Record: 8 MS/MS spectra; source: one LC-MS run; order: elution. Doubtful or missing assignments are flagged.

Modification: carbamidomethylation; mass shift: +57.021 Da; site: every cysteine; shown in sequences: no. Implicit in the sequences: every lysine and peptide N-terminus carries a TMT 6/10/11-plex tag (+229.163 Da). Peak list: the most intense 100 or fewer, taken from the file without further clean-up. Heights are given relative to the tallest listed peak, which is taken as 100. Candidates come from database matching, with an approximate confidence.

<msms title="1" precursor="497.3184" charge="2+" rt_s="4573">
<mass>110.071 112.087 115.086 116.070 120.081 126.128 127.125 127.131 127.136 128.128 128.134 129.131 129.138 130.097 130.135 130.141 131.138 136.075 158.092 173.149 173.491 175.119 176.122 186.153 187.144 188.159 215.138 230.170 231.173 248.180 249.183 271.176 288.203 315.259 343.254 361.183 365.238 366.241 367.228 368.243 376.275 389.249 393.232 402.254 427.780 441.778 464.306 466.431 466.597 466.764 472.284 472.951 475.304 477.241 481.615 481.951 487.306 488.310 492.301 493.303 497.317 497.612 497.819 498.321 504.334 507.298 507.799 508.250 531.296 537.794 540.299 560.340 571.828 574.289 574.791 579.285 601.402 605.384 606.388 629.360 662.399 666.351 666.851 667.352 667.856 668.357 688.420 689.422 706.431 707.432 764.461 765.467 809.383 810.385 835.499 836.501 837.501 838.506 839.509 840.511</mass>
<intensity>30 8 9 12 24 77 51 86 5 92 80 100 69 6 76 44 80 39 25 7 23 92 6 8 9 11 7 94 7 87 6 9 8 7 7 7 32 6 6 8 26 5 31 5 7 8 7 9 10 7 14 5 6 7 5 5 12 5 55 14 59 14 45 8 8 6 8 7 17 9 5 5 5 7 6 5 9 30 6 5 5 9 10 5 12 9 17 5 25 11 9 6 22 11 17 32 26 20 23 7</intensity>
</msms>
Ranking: unknown

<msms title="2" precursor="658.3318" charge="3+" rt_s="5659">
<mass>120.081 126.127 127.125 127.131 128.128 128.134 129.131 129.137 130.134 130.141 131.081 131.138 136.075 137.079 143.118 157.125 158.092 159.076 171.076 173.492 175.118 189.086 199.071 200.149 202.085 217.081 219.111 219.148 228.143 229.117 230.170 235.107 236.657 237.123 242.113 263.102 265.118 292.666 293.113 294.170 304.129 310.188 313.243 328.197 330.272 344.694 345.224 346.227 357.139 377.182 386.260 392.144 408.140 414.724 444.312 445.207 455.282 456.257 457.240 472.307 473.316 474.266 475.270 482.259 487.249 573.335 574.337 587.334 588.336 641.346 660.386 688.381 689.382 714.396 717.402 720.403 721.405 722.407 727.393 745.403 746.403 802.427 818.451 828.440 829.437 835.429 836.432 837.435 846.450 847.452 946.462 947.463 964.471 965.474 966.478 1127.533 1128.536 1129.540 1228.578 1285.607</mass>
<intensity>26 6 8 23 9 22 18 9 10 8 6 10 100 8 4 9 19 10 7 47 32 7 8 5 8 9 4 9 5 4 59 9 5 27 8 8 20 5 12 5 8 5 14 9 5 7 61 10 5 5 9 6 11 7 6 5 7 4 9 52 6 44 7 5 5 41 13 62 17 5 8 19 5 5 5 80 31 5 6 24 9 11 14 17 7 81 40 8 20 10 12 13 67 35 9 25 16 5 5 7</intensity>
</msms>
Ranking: unassigned

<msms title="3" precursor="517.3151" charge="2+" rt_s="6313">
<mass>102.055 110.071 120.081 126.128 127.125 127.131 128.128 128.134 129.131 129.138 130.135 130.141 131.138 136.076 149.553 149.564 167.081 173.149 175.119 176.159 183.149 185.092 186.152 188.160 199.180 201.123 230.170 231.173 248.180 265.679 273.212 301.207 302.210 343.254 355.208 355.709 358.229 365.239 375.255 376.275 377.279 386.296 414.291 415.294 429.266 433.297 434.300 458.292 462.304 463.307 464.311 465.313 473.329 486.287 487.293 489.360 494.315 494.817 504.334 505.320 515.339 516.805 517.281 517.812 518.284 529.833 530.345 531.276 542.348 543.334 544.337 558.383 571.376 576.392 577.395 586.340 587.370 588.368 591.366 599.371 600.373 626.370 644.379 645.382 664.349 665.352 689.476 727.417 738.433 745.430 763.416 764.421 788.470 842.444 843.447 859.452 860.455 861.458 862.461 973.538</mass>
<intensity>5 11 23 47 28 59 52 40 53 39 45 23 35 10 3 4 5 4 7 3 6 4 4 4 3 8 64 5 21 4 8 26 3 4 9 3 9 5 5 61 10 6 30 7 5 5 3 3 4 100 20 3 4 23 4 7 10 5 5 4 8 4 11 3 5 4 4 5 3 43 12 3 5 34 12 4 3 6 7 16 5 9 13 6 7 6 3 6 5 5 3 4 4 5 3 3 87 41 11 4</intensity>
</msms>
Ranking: no peptide assigned

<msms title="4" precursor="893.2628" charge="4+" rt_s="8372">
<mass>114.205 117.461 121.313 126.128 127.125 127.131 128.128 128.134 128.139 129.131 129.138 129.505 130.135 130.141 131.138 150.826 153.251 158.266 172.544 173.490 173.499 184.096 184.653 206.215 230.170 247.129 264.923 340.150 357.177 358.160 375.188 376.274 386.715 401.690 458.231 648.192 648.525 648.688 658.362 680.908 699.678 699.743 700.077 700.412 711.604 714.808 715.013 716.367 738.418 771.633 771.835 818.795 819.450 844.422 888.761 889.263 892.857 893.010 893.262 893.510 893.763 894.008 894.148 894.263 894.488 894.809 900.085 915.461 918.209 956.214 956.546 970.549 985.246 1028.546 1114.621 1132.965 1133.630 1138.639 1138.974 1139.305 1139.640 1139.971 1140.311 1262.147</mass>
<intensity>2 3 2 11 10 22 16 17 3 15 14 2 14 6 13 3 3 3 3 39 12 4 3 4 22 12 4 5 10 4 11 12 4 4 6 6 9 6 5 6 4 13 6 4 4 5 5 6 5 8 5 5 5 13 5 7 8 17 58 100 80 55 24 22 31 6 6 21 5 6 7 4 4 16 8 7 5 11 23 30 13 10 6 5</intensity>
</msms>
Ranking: unassigned

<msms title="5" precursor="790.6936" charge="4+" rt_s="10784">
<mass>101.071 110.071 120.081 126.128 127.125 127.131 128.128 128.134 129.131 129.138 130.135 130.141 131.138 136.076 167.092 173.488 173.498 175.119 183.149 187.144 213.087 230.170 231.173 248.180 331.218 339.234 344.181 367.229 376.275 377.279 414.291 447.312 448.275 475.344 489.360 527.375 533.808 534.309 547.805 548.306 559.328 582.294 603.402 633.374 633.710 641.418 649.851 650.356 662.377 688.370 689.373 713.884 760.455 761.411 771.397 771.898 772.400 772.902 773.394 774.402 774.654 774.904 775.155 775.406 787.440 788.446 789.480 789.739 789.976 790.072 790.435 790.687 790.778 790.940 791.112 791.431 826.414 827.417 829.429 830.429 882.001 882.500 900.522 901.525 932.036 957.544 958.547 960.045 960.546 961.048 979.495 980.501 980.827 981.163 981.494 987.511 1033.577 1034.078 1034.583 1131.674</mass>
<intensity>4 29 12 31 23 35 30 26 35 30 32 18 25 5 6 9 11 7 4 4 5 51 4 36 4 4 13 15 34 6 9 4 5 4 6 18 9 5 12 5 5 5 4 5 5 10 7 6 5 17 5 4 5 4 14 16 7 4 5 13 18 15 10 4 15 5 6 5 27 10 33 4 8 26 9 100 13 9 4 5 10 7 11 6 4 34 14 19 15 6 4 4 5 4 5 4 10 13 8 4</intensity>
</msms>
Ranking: unidentified

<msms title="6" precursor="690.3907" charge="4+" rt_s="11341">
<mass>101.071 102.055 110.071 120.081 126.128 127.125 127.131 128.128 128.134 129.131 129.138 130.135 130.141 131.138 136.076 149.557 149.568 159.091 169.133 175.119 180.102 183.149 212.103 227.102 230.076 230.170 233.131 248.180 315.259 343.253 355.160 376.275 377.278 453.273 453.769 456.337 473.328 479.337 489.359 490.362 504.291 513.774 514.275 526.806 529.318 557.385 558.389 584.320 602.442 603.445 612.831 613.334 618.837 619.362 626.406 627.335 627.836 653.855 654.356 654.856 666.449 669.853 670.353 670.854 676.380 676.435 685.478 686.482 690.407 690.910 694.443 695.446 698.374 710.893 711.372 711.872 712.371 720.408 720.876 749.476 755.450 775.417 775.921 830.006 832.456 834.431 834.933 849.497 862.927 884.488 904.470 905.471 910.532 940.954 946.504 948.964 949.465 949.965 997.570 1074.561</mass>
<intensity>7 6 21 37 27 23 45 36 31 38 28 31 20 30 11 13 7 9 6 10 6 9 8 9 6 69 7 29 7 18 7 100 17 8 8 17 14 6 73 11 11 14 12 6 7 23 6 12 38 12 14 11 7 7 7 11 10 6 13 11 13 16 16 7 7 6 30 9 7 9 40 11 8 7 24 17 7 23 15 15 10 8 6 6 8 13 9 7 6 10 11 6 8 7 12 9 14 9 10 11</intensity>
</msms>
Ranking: unknown

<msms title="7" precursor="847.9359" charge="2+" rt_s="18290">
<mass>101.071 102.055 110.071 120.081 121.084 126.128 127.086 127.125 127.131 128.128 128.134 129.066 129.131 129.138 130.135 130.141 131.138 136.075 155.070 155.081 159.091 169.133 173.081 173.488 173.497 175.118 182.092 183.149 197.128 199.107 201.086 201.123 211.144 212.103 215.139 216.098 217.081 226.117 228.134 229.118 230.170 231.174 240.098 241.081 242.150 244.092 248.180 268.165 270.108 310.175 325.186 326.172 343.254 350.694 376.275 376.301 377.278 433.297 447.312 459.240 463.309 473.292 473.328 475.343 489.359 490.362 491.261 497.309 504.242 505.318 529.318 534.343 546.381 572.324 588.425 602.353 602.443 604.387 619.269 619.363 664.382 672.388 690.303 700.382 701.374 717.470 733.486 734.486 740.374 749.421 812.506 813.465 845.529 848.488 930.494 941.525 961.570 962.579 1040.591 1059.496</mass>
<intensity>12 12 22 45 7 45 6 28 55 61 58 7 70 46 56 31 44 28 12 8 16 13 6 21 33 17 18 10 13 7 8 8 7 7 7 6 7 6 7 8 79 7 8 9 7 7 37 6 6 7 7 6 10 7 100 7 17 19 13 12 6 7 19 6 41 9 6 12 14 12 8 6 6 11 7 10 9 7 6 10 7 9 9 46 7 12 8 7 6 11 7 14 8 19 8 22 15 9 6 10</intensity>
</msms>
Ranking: no confident match

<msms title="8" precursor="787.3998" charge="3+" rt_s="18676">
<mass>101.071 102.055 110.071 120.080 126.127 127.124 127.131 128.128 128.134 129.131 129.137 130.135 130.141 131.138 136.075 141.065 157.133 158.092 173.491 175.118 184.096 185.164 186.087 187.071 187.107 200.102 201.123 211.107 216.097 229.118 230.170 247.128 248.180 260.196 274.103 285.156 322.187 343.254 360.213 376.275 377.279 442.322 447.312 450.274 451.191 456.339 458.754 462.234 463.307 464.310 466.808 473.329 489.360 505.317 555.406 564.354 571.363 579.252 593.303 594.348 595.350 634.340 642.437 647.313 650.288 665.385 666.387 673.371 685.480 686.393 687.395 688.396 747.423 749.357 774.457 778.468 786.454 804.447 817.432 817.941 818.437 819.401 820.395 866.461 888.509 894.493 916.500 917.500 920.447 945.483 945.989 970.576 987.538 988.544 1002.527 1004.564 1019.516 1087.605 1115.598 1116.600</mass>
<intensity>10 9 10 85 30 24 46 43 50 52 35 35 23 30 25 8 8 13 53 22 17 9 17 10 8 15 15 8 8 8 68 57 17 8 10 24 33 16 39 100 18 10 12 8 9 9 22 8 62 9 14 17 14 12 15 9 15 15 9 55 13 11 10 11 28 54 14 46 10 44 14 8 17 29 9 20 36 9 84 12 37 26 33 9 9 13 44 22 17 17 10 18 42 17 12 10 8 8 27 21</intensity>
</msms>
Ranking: no reliable match

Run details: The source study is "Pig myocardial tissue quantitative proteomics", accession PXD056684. The sample derives from Sus scrofa domesticus. Myocardial proteins were digested with trypsin on 30K filters and labelled with TMT10plex. Peptides were separated on a 50 cm C18 nano-column with a 300 min gradient and analysed on an Orbitrap Fusion by DDA with HCD fragmentation. Experimental condition: strain: Large White; material: myocardial tissue. Protease for the digest: trypsin. Instrument: Orbitrap Fusion; fragmentation: HCD.